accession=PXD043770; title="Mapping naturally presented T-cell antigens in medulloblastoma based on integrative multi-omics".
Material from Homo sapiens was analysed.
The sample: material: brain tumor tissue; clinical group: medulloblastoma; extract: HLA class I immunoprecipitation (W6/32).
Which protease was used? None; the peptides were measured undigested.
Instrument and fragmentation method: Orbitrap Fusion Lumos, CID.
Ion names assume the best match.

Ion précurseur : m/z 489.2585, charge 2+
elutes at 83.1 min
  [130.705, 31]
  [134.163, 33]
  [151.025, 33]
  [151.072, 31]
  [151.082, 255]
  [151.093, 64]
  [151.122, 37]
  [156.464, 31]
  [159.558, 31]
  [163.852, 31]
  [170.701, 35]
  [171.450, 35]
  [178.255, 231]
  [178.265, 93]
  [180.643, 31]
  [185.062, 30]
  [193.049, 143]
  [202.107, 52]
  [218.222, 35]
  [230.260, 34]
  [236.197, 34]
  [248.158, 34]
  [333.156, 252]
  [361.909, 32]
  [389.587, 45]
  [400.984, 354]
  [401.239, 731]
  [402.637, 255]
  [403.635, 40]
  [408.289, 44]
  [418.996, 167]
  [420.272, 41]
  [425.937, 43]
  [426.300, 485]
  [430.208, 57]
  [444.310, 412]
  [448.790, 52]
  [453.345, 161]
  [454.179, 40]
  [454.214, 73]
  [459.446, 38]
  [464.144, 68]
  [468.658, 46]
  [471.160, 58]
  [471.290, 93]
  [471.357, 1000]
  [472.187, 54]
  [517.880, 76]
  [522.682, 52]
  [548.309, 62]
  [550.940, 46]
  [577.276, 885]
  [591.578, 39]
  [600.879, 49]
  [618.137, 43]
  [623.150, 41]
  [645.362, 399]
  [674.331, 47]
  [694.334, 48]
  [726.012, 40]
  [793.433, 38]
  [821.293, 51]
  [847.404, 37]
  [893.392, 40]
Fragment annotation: y4 401.239 | y5 +F 548.309 | y6 +P 645.362 | b3 +GQF 333.156 | b4 +P 430.208 | b5 +F 577.276 | b6 +P 674.331
Candidate: GQFPFPTAL
Probability correct: 0.95
Not ruled out: n/a
Precursor error: +0.6 ppm
Matched intensity: 30%
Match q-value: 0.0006
Source protein: Protein MTSS 2 (MTSS2, Q765P7)
Residues: 691-699